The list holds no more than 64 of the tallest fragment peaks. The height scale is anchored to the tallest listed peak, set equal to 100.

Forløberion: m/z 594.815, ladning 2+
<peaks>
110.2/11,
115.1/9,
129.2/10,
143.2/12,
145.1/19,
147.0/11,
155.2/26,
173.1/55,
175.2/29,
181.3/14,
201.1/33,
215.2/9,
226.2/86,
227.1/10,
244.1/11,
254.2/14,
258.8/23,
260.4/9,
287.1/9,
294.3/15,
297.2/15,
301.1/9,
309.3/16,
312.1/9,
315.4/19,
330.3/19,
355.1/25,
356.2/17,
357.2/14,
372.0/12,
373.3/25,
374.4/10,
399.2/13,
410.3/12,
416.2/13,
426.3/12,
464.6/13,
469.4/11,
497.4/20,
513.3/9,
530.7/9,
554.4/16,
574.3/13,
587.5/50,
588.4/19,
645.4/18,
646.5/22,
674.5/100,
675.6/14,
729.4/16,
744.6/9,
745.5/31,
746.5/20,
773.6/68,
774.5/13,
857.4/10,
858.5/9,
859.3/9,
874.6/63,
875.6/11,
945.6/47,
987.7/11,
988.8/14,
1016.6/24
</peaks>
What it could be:
* ATAATVSPVTDR: 99%
Modifications: none | Chemical formula: C49H85N15O19 | Explained intensity: 51% | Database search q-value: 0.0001 | Source protein: Copper amine oxidase-like N-terminal domain-containing protein (DR_1699, Q9RTQ7) | Residues: 38-49
Annotated peaks: 155.2 -> b2-H2O+, 173.1 -> b2+, 175.2 -> y1+, 226.2 -> b3-H2O+, 297.2 -> b4-H2O+, 315.4 -> b4+, 416.2 -> b5+, 497.4 -> b6-H2O+, 587.5 -> y5+, 588.4 -> y5+ 13C, 674.5 -> y6+, 675.6 -> y6+ 13C, 773.6 -> y7+, 774.5 -> y7+ 13C, 874.6 -> y8+, 875.6 -> y8+ 13C, 945.6 -> y9+, 1016.6 -> y10+

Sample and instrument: The proteins were cleaved with trypsin. Fragmentation type: HCD. Expect fragment mass errors of up to 0.5 m/z.